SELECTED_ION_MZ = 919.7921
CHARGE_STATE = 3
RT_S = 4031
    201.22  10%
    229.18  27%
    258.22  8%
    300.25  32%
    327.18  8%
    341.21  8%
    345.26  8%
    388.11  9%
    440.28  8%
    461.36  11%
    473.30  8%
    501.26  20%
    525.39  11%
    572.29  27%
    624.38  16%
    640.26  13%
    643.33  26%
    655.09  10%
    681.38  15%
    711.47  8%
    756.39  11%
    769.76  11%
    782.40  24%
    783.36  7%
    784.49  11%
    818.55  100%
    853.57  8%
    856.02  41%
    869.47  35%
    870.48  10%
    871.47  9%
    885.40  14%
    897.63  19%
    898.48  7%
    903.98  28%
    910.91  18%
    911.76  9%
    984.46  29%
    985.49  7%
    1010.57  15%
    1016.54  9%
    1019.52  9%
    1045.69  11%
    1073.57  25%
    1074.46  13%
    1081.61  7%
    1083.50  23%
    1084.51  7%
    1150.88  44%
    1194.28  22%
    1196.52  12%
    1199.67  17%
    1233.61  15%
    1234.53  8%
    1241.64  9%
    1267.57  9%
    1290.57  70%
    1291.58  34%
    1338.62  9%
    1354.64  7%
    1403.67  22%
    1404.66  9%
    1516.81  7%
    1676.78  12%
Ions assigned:
201.22 a2+
229.18 b2+
300.25 b3+
341.21 y7++
440.28 b5-H2O+
461.36 y5+
624.38 y6+
681.38 y7+
782.40 y8+
783.36 y8+ 13C
869.47 y9+
870.48 y9+ 13C
1016.54 y10+
1045.69 y19++
1073.57 y11+
1074.46 y11+ 13C
1081.61 b10+
1150.88 y21++
1194.28 y22++
1233.61 y12+
1234.53 y12+ 13C
1241.64 b11+
1290.57 y13+
1291.58 y13+ 13C
1354.64 b12+
1403.67 y14+
1404.66 y14+ 13C
1516.81 y15+
1676.78 y16+
Match: IDAASPLEK[+57.0215]VC[+57.0215]LIGC[+57.0215]GFSTGYGSAVK (prob. 0.70) / another sequence or form (prob. 0.30)

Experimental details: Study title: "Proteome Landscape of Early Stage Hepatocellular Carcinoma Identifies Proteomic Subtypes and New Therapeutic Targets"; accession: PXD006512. organism=Homo sapiens. Enzyme: trypsin. Instrument and fragmentation method: Orbitrap Fusion, HCD. Expect fragment mass errors of up to 0.5 m/z.